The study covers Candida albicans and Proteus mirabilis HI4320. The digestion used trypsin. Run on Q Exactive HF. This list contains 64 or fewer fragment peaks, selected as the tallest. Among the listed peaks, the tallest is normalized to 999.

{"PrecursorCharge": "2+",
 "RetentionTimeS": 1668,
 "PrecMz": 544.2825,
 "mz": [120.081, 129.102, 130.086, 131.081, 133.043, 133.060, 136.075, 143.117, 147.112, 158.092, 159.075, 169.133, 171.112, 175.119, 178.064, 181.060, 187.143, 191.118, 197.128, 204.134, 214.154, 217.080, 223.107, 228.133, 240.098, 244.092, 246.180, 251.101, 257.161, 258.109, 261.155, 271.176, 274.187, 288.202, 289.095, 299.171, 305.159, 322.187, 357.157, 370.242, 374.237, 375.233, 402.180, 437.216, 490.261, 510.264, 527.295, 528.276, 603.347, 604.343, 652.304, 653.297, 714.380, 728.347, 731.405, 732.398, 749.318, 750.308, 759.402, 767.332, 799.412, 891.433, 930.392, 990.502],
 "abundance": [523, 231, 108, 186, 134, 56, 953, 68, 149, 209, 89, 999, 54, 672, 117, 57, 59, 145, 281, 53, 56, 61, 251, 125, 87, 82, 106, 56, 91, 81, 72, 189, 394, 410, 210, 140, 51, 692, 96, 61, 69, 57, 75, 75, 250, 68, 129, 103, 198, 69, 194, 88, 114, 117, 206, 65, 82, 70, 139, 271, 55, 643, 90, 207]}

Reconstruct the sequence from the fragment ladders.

Precursor (2+) at m/z 544.2825: neutral mass 1086.550 Da.

Start at 19.018 (water plus a proton) and follow the y series from the C-terminus:
y1 175.119: +156.101 = R
y2 274.187: +99.068 = V
y4 490.261: +216.074 = possibly D + T, or E + S (order not shown)
y5 603.347: +113.086 = L/I
y6 731.405: +128.058 = Q
y7 891.433: +160.028 = C(+57.02)
y8 990.502: +99.069 = V
The gap from the last y ion to the whole peptide (MH+) is 97.06, which corresponds to P

b ladder as read from the N-terminus, with a proton (1.007) as the base:
b2 197.128: +196.121 = possibly P + V (order not shown)
b3 357.157: +160.029 = C(+57.02)

What the steps support is PVC(cam)QL[216.074 Da]VR; they leave the rest open. Each L may be isoleucine.

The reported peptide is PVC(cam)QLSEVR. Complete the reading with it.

216.074 Da is SE, whose residues add up to 216.075.
Peptide mass: 1086.549 Da (calculated).

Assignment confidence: very high, 99%
Fragment ions: 169.133 [a2], 175.119 [y1], 891.433 [y7], 274.187 [y2], 197.128 [b2], 490.261 [y4], 158.092 [y1-NH3], 990.502 [y8], 731.405 [y6], 603.347 [y5], 133.043 [imm C(cam)], 714.380 [y6-NH3], 357.157 [b3], 257.161 [y2-NH3], 437.216 [y7-H2O++], 402.180 [C(cam)QL internal]